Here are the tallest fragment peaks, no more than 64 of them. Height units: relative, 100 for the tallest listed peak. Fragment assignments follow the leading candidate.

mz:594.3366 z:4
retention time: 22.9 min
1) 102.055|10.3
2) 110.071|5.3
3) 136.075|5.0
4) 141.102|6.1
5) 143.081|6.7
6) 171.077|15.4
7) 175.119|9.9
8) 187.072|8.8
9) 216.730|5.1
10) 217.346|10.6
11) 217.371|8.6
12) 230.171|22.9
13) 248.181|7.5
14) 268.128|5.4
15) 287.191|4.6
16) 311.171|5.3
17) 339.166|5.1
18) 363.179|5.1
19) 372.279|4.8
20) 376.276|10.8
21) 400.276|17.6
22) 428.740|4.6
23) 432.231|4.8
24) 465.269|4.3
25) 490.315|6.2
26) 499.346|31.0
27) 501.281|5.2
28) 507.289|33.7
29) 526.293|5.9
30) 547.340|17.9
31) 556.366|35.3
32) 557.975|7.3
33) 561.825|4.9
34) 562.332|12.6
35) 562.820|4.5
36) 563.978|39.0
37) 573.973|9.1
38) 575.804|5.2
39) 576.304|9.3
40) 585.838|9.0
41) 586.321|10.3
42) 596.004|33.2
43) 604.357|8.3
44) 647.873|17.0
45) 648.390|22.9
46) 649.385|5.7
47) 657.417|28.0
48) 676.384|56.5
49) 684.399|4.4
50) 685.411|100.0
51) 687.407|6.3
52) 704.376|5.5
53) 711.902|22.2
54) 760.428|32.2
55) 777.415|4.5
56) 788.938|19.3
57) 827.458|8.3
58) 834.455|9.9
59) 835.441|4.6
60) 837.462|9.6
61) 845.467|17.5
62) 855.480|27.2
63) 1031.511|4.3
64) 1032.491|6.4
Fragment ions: nothing assigned
Leading candidate: none found
Observed mass: 2373.317 Da

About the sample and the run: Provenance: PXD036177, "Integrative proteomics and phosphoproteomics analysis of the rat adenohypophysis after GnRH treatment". The sample was obtained from Rattus norvegicus. The sample: material: adenohypophysis; multiplexed conditions: negative control and GnRH (gonadorelin) treated. Protein cleavage by trypsin. Spectra were acquired by HCD fragmentation; the instrument was Q Exactive HF.